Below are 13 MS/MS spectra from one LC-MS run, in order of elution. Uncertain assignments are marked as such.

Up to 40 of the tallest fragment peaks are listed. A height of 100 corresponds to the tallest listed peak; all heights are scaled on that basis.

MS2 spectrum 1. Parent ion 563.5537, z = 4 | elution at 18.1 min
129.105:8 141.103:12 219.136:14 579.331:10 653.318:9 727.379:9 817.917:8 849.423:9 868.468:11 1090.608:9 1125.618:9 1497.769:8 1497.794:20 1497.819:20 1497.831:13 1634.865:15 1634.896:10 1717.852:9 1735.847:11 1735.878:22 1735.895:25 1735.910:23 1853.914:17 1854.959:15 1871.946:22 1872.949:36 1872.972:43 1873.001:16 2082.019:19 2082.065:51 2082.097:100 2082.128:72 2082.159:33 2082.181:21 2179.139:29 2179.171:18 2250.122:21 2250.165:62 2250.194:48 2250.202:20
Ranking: {"APPIHTHGLIREYIVEYSR": "very likely"}
Modified residues: none | Calculated monoisotopic mass: 2250.1909 Da | Precursor error: -2.3 ppm | Protein: Sortilin-related receptor (SORL1, Q92673)
Peak annotations:
mz,ion
141.103,a2
653.318,y5
727.379,y18 3+
868.468,y14 2+
1497.794,y12
1634.865,y13
1735.910,y14
1854.959,y15-H2O
1872.972,y15

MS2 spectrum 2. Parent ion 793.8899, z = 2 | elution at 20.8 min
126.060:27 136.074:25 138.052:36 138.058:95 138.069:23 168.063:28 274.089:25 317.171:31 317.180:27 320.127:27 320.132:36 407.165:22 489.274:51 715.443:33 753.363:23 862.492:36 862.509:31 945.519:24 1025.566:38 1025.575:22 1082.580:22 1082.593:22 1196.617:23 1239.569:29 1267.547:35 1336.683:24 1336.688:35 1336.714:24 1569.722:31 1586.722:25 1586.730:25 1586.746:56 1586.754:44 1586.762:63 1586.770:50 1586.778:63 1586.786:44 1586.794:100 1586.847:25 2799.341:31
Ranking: {"WGM[Oxidation]NGYFLIERGK": "very likely"}
Modified residues: oxidation on M3 | Calculated monoisotopic mass: 1585.7711 Da | Precursor error: -3.7 ppm | Protein: Pro-cathepsin H (CTSH, P09668)
Peak annotations:
mz,ion
136.074,imm. Y
489.274,y4
715.443,y6
862.509,y7
1025.575,y8
1082.593,y9
1336.688,y12-CH4SO
1586.770,prec

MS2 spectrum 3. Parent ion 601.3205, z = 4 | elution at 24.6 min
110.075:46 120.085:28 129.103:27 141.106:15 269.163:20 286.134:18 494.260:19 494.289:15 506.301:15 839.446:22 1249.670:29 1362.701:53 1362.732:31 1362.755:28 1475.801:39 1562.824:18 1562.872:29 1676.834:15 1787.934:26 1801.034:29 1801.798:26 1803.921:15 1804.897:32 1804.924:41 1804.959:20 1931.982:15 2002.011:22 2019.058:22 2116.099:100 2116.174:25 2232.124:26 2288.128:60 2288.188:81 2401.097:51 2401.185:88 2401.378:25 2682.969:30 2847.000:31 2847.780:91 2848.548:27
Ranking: {"IGDPSKQNSLLWRANTDRAFL": "very likely"}
Modified residues: none | Calculated monoisotopic mass: 2401.2502 Da | Precursor error: +1.1 ppm | Protein: Lymphotoxin-alpha (LTA, P01374)
Peak annotations:
mz,ion
286.134,b3
506.301,y4
1362.732,y11
1475.801,y12
1562.824,y13
1787.934,y15-NH3
1804.959,y15
2002.011,y17-H2O
2232.124,y19

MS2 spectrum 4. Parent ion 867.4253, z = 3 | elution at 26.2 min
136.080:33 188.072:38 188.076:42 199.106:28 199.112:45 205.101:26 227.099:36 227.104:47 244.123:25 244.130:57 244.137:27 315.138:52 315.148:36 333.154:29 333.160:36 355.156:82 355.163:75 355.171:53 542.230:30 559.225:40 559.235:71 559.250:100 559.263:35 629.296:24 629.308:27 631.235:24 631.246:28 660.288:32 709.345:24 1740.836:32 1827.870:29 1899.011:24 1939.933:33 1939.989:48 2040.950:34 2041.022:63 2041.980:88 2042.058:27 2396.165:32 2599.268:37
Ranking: {"TPSKQSNNKYAASSYLSLTPEQW": "very likely"}
Modified residues: none | Calculated monoisotopic mass: 2599.2554 Da | Precursor error: -0.5 ppm
Peak annotations:
mz,ion
199.106,b2
205.101,y1
333.154,y2
355.156,int PEQ
542.230,y4-NH3
559.250,y4
629.308,b6
660.288,y5
1740.836,b16
1827.870,b17
2040.950,y18-H2O
2041.980,b19
2396.165,b22

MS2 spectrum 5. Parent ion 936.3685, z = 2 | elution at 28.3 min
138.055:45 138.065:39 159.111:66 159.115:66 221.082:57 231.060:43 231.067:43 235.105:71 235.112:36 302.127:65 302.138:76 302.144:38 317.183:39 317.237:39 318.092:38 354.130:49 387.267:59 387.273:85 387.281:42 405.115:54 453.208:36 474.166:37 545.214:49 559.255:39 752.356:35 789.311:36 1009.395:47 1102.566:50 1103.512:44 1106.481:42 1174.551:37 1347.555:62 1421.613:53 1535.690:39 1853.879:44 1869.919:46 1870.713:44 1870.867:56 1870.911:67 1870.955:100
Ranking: {"SVDFNNWKDWEDDSD": "toss-up"}
Peak annotations:
mz,ion
159.111,a2
302.138,b3
318.092,y3-H2O
1106.481,b9
1421.613,b11

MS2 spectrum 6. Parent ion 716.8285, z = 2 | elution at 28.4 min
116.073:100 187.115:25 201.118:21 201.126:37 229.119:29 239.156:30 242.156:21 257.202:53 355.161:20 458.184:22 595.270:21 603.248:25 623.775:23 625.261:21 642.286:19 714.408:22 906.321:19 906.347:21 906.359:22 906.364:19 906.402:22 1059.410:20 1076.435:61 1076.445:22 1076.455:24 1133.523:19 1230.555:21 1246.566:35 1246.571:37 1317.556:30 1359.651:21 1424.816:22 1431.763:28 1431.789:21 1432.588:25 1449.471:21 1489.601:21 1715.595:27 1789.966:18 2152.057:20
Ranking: {"IDNDGFEDVAIGAP": "very likely"}
Modified residues: none | Calculated monoisotopic mass: 1431.6518 Da | Precursor error: -6.5 ppm | Protein: Integrin alpha-4 (ITGA4, P13612)
Peak annotations:
mz,ion
201.126,a2
229.119,b2
458.184,b4
906.347,b8
1076.455,b10
1246.566,b12

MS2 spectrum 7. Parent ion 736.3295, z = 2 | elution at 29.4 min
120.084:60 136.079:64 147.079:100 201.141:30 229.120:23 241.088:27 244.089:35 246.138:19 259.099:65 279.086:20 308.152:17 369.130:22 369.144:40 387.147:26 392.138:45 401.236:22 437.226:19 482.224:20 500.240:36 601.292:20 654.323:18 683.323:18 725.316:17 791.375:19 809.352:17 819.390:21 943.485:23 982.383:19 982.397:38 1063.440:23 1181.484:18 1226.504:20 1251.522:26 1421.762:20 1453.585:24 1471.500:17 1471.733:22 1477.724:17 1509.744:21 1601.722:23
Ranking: {"EEQITAFEDYVQ": "near certain"}
Modified residues: none | Calculated monoisotopic mass: 1470.6515 Da | Precursor error: -4.8 ppm | Protein: Elongation factor 1-beta (EEF1B2, P24534)
Peak annotations:
mz,ion
147.079,y1
229.120,y2-NH3
369.144,b3-H2O
387.147,b3
482.224,b4-H2O
500.240,b4
601.292,b5
819.390,b7
1063.440,b9
1226.504,b10

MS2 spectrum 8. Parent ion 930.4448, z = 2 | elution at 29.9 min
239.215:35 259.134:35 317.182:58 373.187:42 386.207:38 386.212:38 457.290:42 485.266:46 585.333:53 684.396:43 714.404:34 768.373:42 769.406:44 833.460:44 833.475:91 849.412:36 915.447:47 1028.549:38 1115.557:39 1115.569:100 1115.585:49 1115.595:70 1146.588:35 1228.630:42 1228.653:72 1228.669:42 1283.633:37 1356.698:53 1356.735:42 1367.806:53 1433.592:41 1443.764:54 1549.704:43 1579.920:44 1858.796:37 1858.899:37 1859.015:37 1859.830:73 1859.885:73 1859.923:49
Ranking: {"DDWSQLSIFRASKYSG": "very likely"}
Modified residues: none | Calculated monoisotopic mass: 1858.8850 Da | Precursor error: -5.3 ppm | Protein: Sortilin-related receptor (SORL1, Q92673)
Peak annotations:
mz,ion
849.412,b14 2+
1028.549,y9
1115.585,y10
1228.669,y11
1356.735,y12
1443.764,y13
1859.885,prec

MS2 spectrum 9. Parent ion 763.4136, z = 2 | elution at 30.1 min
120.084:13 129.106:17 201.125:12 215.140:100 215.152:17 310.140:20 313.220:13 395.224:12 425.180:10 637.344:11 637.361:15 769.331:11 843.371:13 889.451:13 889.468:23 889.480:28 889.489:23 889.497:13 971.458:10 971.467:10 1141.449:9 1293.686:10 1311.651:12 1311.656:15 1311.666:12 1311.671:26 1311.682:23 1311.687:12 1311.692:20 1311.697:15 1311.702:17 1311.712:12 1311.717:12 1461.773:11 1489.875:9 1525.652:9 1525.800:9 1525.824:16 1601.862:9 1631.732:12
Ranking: {"AGVIKSAFDPPDIPV": "toss-up"}
Peak annotations:
mz,ion
215.140,y2
310.140,int DPP
637.361,y6
889.480,b9
1293.686,b13-H2O
1311.692,b13
1525.824,prec

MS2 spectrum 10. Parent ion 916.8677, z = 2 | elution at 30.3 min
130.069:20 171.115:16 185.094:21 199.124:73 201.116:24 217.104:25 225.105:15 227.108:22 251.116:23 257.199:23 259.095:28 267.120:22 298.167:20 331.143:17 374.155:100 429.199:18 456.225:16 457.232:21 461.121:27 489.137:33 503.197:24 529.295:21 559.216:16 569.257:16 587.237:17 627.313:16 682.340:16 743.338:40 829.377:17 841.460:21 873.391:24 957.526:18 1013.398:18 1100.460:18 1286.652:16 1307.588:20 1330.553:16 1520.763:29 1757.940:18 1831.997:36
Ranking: {"DDEEVEGWAEAVEPEE": "very likely"}
Modified residues: none | Calculated monoisotopic mass: 1831.7272 Da | Precursor error: -3.5 ppm | Protein: Transmembrane emp24 domain-containing protein 1 (TMED1, Q13445)
Peak annotations:
mz,ion
259.095,y2-H2O
374.155,y3
429.199,int EAVE
489.137,b4
503.197,y4
873.391,y8
1013.398,b9-H2O
1330.553,b12

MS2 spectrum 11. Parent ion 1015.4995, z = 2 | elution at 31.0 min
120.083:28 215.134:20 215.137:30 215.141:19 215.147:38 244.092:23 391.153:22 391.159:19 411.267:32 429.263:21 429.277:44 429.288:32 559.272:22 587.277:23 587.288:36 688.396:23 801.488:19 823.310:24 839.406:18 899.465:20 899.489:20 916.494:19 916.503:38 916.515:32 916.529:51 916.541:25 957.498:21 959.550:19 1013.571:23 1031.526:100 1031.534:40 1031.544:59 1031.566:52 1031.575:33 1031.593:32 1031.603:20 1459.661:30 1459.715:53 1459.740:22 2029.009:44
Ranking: {"RVVLGYLDDPSEDIQDPV": "very likely"}
Modified residues: none | Calculated monoisotopic mass: 2029.0004 Da | Precursor error: -7.9 ppm | Protein: Phospholipase D1 (PLD1, Q13393)
Peak annotations:
mz,ion
215.141,y2
801.488,b7
899.489,b8-NH3
916.529,b8
1031.544,b9
1459.715,b13

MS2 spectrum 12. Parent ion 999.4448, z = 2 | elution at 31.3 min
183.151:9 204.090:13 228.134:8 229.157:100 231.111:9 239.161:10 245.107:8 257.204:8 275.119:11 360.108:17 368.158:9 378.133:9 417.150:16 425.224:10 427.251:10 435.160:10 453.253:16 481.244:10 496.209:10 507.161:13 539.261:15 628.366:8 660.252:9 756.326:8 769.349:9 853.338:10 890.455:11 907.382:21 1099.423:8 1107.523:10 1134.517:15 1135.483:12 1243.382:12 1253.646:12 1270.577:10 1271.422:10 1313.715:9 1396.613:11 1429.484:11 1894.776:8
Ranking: {"KVLATDFDDEFDDEEPL": "very likely"}
Modified residues: none | Calculated monoisotopic mass: 1996.8789 Da | Precursor error: -2.0 ppm | Protein: Formin-binding protein 1 (FNBP1, Q96RU3)
Peak annotations:
mz,ion
229.157,y2
628.366,b6
756.326,b13 2+
890.455,b8
1134.517,b10
1396.613,b12

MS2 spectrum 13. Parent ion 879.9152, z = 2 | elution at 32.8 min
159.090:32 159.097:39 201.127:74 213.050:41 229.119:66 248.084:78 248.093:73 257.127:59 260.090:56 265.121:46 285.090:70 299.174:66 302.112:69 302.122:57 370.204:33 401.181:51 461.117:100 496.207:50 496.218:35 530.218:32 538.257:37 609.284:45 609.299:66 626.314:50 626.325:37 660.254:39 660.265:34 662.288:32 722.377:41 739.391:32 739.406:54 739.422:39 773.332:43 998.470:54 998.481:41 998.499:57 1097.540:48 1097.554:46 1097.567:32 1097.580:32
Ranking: {"IQGAANALSGDVWDIDN": "very likely"}
Modified residues: none | Calculated monoisotopic mass: 1757.8220 Da | Precursor error: -3.5 ppm | Protein: Transferrin receptor protein 1 (TFRC, P02786)
Peak annotations:
mz,ion
159.090,imm. W
248.084,y2
299.174,b3
370.204,b4
401.181,int DVW
538.257,b6-NH3
609.299,b7-NH3
626.325,b7
662.288,y5
722.377,b8-NH3
739.406,b8
998.499,b11
1097.554,b12

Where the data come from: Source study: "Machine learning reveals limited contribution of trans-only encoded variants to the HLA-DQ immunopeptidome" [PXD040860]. Sample source (organism): Homo sapiens. Sample details: run type: fraction series; strain: IHW09084; material: HLA-homozygous B lymphoblastoid cells; medium: RPMI with 15% fetal bovine serum and sodium pyruvate; extract: HLA-DQ-bound peptides (SPVL3 antibody affinity eluate); fraction: RP-HPLC fraction 23. These are peptides measured without any protease digest. Acquisition instrument: TripleTOF 5600.